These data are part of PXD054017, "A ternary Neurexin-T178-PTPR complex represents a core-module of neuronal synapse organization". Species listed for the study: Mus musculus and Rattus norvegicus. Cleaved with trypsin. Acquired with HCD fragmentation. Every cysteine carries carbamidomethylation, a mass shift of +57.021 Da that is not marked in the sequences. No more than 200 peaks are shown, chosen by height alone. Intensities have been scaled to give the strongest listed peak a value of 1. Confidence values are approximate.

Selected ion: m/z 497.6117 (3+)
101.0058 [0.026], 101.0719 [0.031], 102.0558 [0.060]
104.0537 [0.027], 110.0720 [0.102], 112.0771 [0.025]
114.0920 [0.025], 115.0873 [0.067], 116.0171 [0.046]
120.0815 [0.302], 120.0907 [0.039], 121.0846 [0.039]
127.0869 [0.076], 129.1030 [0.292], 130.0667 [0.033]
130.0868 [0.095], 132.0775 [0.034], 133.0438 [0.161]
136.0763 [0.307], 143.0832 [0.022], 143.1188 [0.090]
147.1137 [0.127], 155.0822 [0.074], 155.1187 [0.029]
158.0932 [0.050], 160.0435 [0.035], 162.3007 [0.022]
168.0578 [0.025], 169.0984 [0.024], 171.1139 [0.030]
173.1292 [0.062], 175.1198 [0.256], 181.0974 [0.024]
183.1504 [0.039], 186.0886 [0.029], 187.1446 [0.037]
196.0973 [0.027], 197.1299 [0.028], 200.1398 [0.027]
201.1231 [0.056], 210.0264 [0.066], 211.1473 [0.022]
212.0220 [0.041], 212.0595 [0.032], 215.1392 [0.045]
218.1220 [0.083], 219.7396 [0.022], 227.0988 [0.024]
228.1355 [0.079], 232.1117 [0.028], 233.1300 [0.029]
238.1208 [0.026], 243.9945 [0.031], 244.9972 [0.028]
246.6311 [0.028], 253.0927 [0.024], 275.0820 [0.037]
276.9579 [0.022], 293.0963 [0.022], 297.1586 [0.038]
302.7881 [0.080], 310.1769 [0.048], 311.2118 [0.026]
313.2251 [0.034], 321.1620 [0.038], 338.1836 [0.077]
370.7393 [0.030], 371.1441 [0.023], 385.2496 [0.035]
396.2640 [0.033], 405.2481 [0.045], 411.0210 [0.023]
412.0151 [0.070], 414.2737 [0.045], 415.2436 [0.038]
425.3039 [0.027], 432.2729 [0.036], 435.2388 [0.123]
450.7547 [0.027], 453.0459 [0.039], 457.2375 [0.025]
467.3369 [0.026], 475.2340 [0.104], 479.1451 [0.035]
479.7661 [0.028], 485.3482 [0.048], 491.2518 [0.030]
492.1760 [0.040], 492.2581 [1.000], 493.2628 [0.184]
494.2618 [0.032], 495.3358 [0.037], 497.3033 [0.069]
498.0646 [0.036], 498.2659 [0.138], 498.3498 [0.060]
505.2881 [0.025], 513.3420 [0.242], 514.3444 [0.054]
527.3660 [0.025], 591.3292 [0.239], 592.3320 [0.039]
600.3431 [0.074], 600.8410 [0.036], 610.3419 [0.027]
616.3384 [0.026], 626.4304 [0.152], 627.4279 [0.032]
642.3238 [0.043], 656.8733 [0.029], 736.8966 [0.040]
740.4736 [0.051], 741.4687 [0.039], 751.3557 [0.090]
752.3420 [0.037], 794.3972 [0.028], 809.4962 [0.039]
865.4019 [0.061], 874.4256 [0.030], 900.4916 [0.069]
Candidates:
1. KATLVLNCVGPYR - 0.99
Formula: C66H111N19O18S
Theoretical neutral mass: 1489.8075 Da
Mass error: +3.9 ppm
Matched intensity: 52%
Bond coverage: 10 of 12
Protein's organism: Rattus norvegicus
Residues the ladder does not order: K1-A2, T3-L4
Assignments: 127.0869 internal GP-CO, 133.0438 immonium C(cam), 136.0763 immonium Y, 155.0822 internal GP, 158.0932 y1-NH3, 175.1198 y1, 187.1446 internal TL-CO, 197.1299 internal TL-H2O, 200.1398 b2, 215.1392 internal TL, 218.1220 y3^2+, 228.1355 internal LN, 238.1208 y4-NH3^2+, 246.6311 y4^2+, 275.0820 internal NC, 321.1620 y2-NH3, 338.1836 y2, 370.7393 b7^2+, 385.2496 internal ATLV, 396.2640 b4-H2O, 414.2737 b4, 435.2388 y3, 450.7547 b8^2+, 475.2340 y4-NH3, 485.3482 a5, 492.2581 y4, 493.2628 y4 M+1, 494.2618 y4 M+2, 495.3358 b5-H2O, 513.3420 b5, 514.3444 b5 M+1, 591.3292 y5, 592.3320 y5 M+1, 626.4304 b6, 627.4279 b6 M+1, 740.4736 b7, 751.3557 y6, 865.4019 y7, 900.4916 b8